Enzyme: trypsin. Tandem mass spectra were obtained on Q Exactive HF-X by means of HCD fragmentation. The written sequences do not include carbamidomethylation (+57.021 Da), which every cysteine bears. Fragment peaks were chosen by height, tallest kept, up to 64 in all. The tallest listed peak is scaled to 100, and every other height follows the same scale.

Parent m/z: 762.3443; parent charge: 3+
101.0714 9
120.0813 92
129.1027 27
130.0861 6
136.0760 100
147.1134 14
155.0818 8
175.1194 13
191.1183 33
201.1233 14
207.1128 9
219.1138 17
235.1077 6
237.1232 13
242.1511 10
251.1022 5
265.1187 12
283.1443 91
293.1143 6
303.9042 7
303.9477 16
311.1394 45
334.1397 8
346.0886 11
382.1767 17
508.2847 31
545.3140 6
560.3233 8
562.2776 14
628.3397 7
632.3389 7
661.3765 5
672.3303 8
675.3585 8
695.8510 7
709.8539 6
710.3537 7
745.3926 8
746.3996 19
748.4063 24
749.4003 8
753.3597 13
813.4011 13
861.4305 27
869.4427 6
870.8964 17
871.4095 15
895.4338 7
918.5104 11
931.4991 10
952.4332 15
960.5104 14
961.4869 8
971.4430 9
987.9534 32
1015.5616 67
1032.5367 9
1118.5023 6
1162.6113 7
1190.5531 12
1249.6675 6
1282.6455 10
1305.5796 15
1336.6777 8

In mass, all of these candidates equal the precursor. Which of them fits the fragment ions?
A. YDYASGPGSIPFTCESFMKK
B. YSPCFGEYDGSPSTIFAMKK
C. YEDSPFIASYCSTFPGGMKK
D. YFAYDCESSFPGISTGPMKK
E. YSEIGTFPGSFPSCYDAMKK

Answer: D
The number of matched b and y ions is 1 for A, 2 for B, 2 for C, 13 for D and 4 for E.

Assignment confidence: confident, 99%
Ions assigned:
147.1134: y1+
560.3233: y5+
661.3765: y6+
748.4063: y7+
918.5104: y9+
1015.5616: y10+
508.2847: y10++
1249.6675: y12+
870.8964: y16++
952.4332: y17++
987.9534: y18++
311.1394: b2+
382.1767: b3+
129.1027: y1-H2O+
130.0861: y1-NH3+
283.1443: a2+
155.0818: internal PG
191.1183: internal FA-CO
201.1233: internal IS
207.1128: internal AY-CO
219.1138: internal FA
235.1077: internal AY
120.0813: imm. F
136.0760: imm. Y